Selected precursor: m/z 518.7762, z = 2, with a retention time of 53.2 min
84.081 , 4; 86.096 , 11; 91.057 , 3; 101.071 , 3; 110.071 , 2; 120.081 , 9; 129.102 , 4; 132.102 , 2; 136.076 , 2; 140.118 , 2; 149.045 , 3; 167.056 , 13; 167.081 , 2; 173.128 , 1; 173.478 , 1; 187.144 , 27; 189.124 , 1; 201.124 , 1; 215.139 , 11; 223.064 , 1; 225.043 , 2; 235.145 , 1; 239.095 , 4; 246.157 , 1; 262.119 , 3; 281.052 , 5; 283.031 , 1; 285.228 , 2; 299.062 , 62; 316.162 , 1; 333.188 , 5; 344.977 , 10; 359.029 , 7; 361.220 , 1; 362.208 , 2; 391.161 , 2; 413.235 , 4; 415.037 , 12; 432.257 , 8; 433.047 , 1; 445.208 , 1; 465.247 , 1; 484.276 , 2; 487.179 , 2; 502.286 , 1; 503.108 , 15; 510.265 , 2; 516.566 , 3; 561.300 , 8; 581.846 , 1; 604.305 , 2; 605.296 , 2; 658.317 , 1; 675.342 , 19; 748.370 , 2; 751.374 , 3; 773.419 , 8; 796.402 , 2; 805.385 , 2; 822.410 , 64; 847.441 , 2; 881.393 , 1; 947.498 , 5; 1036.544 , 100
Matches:
- TLFNEVSRA (confidence 99%)
Modifications: none; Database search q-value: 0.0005; Species: Homo sapiens; Order not fixed by the main ion series: T1-L2
Annotation: 1036.544 p; 822.410 y7; 187.144 a2; 675.342 y6; 215.139 b2; 86.096 imm. L/I; 120.081 imm. F; 432.257 y4; 561.300 y5; 947.498 b8; 333.188 y3; 805.385 y7-NH3; 510.265 p-NH3 2+; 605.296 b5; 362.208 b3; 391.161 internal-FNE; 658.317 y6-NH3; 246.157 y2; 316.162 y3-NH3; 465.247 b8-H2O 2+

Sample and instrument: Organism(s): Homo sapiens. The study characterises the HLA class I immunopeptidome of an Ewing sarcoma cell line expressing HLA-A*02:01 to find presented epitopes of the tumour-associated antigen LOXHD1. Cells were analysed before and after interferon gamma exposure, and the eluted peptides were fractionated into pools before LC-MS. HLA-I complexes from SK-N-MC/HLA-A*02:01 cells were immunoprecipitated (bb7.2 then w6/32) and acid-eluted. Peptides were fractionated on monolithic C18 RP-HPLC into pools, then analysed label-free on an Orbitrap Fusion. The sample: run type: fraction series; strain: SK-N-MC expressing HLA-A*02:01; material: cells; health: Ewing sarcoma; treatment: untreated; extract: HLA class I peptides (bb7.2 immunoprecipitation); fraction: 10. The workflow contained no protease digestion step. For these measurements the instrument was Orbitrap Fusion.